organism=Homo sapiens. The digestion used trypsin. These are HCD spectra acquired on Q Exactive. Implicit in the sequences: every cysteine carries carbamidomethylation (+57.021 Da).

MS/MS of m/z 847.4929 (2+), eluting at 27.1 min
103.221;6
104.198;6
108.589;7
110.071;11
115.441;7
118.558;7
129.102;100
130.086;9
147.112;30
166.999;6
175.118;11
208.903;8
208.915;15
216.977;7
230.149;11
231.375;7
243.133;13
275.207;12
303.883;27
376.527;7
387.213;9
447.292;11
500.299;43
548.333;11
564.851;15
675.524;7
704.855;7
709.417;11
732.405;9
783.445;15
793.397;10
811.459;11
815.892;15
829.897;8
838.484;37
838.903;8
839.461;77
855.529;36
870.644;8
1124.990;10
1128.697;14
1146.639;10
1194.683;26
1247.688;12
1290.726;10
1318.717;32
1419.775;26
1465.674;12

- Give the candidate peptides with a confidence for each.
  {"RMVIPNQPPLTATKK": "99%"}

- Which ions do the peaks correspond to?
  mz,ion
129.102,y1-H2O
839.461,b7
500.299,b4
838.484,parent-H2O++
855.529,y8
1318.717,b12
147.112,y1
1419.775,b13
1194.683,y11
1247.688,b11
275.207,y2
230.149,int(TK)
548.333,y5
811.459,a7
447.292,y4
1146.639,b10
1290.726,y12-NH3
387.213,b3
130.086,y1-NH3

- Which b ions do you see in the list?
  b3, b4, b7, b10, b11, b12 and b13.